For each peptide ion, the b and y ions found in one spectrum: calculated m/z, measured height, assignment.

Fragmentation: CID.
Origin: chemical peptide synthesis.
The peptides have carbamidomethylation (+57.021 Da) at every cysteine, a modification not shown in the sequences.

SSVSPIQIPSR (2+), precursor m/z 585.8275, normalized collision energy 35
175.071 2 b2
175.119 2 y1
262.151 1 y2
274.140 6 b3
300.677 1 y5++
357.219 1 y6++
359.204 62 y3
361.172 29 b4
405.745 27 y7++
449.261 36 y8++
458.225 1 b5
472.288 22 y4
498.795 20 y9++
542.311 2 y10++
571.309 6 b6
600.346 12 y5
699.367 11 b7
713.430 4 y6
810.483 100 y7
812.451 32 b8
897.515 52 y8
909.504 1 b9
996.536 4 b10
996.584 4 y9
1083.616 1 y10

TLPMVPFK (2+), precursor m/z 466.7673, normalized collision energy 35
147.113 1 y1
215.139 21 b2
294.181 1 y2
312.192 1 b3
359.701 100 y6++
391.234 1 y3
416.243 1 y7++
443.232 1 b4
490.302 1 y4
542.301 1 b5
621.343 1 y5
718.396 63 y6
786.422 1 b7

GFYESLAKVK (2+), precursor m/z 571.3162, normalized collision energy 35
205.097 5 b2
246.181 8 y2
323.218 9 y6++
368.160 12 b3
374.276 10 y3
445.313 22 y4
448.729 1 b8++
469.271 100 y8++
497.203 7 b4
498.263 3 b9++
542.805 11 y9++
558.397 17 y5
584.235 1 b5
645.429 64 y6
697.319 4 b6
768.356 11 b7
774.472 52 y7
896.451 3 b8
937.535 44 y8
995.520 28 b9

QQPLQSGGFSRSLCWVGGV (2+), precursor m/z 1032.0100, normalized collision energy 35
331.198 17 y4
354.177 3 b3
467.261 14 b4
517.266 49 y9++
517.277 49 y5
593.802 6 b11++
595.320 20 b5
634.316 10 y11++
637.318 5 b12++
662.827 8 y12++
677.308 77 y6
682.352 10 b6
691.338 6 y13++
693.860 14 b13++
734.854 9 y14++
739.373 74 b7
773.875 22 b14++
790.392 43 y7
796.395 23 b8
798.883 18 y15++
877.424 31 y8
943.463 28 b9
944.960 58 b17++
967.981 25 y18++
1033.525 1 y9
1120.557 65 y10
1186.596 22 b11
1267.625 27 y11
1273.628 15 b12
1324.647 35 y12
1381.668 52 y13
1386.712 68 b13
1468.700 100 y14
1546.743 34 b14
1596.759 49 y15
1709.843 5 y16
1732.822 10 b15
1806.896 98 y17
1831.891 1 b16